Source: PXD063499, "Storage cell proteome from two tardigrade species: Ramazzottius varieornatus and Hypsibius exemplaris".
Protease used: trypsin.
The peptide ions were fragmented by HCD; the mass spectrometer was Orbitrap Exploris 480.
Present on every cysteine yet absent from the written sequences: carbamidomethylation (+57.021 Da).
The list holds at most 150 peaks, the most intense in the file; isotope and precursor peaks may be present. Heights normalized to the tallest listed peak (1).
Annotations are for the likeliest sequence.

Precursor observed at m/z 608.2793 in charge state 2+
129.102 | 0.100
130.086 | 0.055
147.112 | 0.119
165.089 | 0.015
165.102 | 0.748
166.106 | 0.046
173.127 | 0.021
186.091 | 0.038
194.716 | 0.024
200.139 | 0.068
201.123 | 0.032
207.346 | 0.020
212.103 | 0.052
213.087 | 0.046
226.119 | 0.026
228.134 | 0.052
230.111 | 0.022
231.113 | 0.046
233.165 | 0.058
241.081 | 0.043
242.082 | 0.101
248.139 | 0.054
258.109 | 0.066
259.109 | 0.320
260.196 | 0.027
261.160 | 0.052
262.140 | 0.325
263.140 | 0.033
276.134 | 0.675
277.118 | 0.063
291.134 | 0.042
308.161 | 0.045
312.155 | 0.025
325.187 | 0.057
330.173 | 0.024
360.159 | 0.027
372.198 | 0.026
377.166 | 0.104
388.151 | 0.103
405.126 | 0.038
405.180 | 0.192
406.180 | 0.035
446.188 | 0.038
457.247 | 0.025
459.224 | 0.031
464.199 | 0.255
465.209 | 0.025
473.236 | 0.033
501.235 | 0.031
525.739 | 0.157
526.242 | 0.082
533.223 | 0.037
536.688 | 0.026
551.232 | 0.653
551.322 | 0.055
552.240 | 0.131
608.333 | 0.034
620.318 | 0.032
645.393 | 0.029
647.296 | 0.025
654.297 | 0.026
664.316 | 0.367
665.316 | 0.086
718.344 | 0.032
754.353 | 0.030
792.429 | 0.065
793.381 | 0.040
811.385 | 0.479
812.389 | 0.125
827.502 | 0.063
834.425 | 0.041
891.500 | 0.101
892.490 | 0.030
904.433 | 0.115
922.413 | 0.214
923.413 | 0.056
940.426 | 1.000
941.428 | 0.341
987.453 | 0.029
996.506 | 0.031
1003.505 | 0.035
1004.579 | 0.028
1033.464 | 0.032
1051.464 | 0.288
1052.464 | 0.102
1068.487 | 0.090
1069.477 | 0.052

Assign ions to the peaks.
147.112 y1; 262.140 y2; 377.166 y3; 464.199 y4; 551.232 y5; 664.316 y6; 811.385 y7; 940.426 y8; 1068.487 y9; 276.134 b2; 405.180 b3; 129.102 y1-H2O; 130.086 y1-NH3; 446.188 y4-H2O; 533.223 y5-H2O; 793.381 y7-H2O; 922.413 y8-H2O; 1051.464 y9-NH3; 525.739 y9-H2O++; 259.109 b2-NH3; 388.151 b3-NH3; 248.139 a2; 173.127 int. IS-CO; 201.123 int. IS; 230.111 int. QE-CO; 233.165 int. FI-CO; 258.109 int. QE; 261.160 int. FI; 277.118 int. EF; 405.126 int. SSDD; 406.180 b3 isotope; 526.242 y9-H2O++ isotope; 552.240 y5 isotope; 665.316 y6 isotope; 812.389 y7 isotope; 923.413 y8-H2O isotope; 941.428 y8 isotope; 1052.464 y9-NH3 isotope

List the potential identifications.
#1 FQEFISSDDK - firm, 99%